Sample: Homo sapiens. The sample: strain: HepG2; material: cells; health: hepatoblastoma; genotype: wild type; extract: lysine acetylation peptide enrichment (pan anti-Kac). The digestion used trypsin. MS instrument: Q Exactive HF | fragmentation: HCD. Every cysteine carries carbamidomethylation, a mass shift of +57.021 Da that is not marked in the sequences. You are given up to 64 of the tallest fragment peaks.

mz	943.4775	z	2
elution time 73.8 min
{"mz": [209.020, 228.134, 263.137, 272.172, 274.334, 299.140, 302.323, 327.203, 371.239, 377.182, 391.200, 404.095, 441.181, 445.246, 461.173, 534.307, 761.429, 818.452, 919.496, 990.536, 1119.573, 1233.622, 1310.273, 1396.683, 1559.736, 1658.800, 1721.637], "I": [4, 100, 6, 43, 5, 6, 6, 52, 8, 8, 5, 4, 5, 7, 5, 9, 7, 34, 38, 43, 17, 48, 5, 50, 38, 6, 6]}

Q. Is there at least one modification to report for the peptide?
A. Yes, namely acetylation on K12.

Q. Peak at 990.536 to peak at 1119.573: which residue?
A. A residue mass of 129.043, that of glutamate (E), matches the observed gap of 129.037.

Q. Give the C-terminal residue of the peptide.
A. Arginine [R].

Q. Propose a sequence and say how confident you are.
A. INVYYNEATGGK[+42.0106]YVPR (99%)

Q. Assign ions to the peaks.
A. 272.172 = y2 | 371.239 = y3 | 534.307 = y4 | 761.429 = y6 | 818.452 = y7 | 919.496 = y8 | 990.536 = y9 | 1119.573 = y10 | 1233.622 = y11 | 1396.683 = y12 | 1559.736 = y13 | 1658.800 = y14 | 228.134 = b2 | 327.203 = b3 | 263.137 = int(VY) | 377.182 = int(NVY) | 391.200 = int(GK[+42.0106]Y)